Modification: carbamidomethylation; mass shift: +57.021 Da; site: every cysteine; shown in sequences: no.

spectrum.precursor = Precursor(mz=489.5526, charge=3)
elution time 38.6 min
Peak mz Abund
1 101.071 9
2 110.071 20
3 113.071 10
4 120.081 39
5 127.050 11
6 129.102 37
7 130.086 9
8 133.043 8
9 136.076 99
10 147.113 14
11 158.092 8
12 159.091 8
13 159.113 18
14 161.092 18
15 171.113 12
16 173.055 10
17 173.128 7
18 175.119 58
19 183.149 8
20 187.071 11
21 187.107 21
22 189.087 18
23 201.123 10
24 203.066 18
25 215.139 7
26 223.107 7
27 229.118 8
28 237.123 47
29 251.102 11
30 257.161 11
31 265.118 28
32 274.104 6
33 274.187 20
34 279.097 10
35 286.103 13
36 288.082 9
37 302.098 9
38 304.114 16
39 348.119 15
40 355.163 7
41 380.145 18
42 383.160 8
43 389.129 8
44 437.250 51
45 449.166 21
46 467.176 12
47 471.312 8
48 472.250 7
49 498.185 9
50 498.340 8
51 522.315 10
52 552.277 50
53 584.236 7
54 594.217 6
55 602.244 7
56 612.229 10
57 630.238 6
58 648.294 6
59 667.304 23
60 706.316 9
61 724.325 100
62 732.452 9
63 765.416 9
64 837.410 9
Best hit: TYDSYLGDDYVR (0.99)
Monoisotopic mass: 1465.6361 Da
Error: -0.1 ppm
Backbone bonds with an ion: 10 of 11
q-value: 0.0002
Observed mass: 1465.636 Da
Interpreted peaks: Imm-Y = 136.076; y1-NH3 = 158.092; int(LG) = 171.113; int(GD) = 173.055; y1 = 175.119; int(DS) = 203.066; int(SY-CO) = 223.107; a2 = 237.123; int(SY) = 251.102; y2-NH3 = 257.161; b2 = 265.118; y2 = 274.187; int(YD) = 279.097; int(GDD) = 288.082; b3 = 380.145; y3 = 437.250; b4-H2O = 449.166; b4 = 467.176; y4 = 552.277; a5 = 602.244; b5-H2O = 612.229; b5 = 630.238; y5 = 667.304; y6-H2O = 706.316; y6 = 724.325; y7 = 837.410

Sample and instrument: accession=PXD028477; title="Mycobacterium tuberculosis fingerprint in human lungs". Organisms in this study: Homo sapiens and Mycobacterium tuberculosis H37Rv. EBC lyophilised; 35 µg protein in 5% SDS, TCEP/chloroacetamide, S-Trap trypsin digestion; nanoLC C18 50 cm, 60 min gradient, Q Exactive HF-X DDA top12 HCD; Mascot search against human and M. tuberculosis H37Rv. Sample details: material: exhaled breath condensate; extract: total protein, trypsin digest. Protease for the digest: trypsin. What were the spectra measured on? Q Exactive HF-X.